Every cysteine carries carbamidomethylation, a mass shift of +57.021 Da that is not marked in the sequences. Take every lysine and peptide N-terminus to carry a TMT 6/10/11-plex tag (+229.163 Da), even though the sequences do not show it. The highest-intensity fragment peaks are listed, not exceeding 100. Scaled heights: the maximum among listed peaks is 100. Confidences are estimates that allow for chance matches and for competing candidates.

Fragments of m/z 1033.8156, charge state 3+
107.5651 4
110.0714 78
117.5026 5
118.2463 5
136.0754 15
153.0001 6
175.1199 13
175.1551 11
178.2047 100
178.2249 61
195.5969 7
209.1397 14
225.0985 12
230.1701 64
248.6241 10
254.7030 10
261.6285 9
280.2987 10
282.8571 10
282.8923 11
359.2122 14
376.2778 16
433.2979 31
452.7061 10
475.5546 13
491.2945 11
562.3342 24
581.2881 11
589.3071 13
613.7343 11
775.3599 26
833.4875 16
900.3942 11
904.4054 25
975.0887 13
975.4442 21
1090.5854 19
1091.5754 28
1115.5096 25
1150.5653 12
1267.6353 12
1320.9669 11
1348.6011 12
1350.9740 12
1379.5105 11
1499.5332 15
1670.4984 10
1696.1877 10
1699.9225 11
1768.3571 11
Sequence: ETEGEEAGM[Oxidation]YSHVDTQPCGTLEGK
Certainty: probable
Alternatives: none
PTMs: oxidation on M9; Calculated mass: 3098.4214 Da; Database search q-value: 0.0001
Peak annotations:
ion	m/z
imm. H	110.0714
whole tag	230.1701
y2	433.2979
b5	775.3599
b6	904.4054
b9-CH4SO	1115.5096
y3	562.3342
b7	975.4442
y8	1090.5854
y6	833.4875
y1	376.2778
imm. Y	136.0754
b1	359.2122
b3	589.3071

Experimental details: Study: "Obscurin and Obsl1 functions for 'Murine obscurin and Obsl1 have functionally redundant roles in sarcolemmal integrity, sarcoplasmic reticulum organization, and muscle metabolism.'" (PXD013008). The sample derives from Mus musculus. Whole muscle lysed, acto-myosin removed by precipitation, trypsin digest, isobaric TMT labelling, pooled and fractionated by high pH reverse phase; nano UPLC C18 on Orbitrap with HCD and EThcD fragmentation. The peptides result from digestion with trypsin. Acquisition details: instrument LTQ Orbitrap Elite, fragmentation HCD.